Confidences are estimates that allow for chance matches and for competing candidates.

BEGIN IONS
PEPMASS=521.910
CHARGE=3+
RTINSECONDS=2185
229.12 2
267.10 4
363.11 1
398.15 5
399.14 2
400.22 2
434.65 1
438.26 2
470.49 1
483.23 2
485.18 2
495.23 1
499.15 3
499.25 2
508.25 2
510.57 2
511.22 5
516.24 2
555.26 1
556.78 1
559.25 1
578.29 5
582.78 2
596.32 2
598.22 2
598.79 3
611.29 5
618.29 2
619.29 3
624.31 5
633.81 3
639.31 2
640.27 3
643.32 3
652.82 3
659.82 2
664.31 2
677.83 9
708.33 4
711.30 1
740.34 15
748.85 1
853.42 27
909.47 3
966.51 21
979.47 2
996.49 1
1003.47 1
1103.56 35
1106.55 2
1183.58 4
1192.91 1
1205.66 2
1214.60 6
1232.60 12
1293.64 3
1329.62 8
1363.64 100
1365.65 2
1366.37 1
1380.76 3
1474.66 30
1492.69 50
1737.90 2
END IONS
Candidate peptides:
1. AEMEHLLERSWY - 99%
Calculated mass: 1562.7188 Da; Explained intensity: 73%; Backbone bonds with an ion: 10 of 11; Protein: E3 ubiquitin-protein ligase synoviolin (SYVN1, Q86TM6); Protein's organism: Homo sapiens; Stretches of unproven order: W11-Y12
Peak assignments: y10 at 1363.64, y11 at 1492.69, y8 at 1103.56, y11-H2O at 1474.66, y6 at 853.42, y7 at 966.51, y5 at 740.34, y9 at 1232.60, y9-H2O at 1214.60, internal MEH at 398.15, y4 at 611.29, b10++ at 598.79, b5 at 598.22, parent-NH3+++ at 516.24, b11-NH3 at 1365.65, b6 at 711.30, b9++ at 555.26

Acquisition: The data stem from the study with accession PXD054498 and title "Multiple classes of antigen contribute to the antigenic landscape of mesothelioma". Material from Homo sapiens was analysed. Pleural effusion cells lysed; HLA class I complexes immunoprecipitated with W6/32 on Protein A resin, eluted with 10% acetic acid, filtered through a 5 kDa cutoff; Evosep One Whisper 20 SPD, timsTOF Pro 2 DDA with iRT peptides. Take into account that no protease digestion was applied to these peptides. Instrument: Bruker Daltonics timsTOF series.